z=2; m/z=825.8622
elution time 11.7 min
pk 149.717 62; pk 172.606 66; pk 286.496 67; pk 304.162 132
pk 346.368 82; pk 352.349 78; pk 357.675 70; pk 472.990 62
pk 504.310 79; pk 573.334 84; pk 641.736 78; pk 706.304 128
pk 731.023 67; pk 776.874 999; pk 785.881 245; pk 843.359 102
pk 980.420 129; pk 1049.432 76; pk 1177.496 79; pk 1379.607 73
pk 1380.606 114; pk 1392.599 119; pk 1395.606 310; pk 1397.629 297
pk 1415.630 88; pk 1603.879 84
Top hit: (tmtpro)-AQS(ph)HHGSEEER, confident, 99%
Precursor mass error: -1.3 ppm
Protein match: PX domain-containing protein kinase-like protein (PXK, Q7Z7A4)
Observed mass: 1649.710 Da
Stretches of unproven order: A1-Q2, G6-E9, E10-R11
Peak labels:
- y2, 304.16
- b2, 504.31
- b3-H3PO4, 573.33
- y6, 706.30
- prec-H3PO4 2+, 776.87
- y7, 843.36
- y8, 980.42
- y9-H3PO4, 1049.43
- y10-H3PO4, 1177.50

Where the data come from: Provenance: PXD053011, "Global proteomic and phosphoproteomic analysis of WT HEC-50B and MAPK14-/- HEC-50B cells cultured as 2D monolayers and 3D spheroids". Taxon: Homo sapiens. Sample details: strain: HEC-50B; material: cells; time: 12 days culture; extract: phosphopeptides (Fe-NTA enrichment); mixed conditions: wild type and MAPK14 knockout, 2D monolayer and 3D spheroid; fraction: 2. Peptides were generated by digestion with trypsin. Fragmentation by HCD; spectra measured on Orbitrap Exploris 480.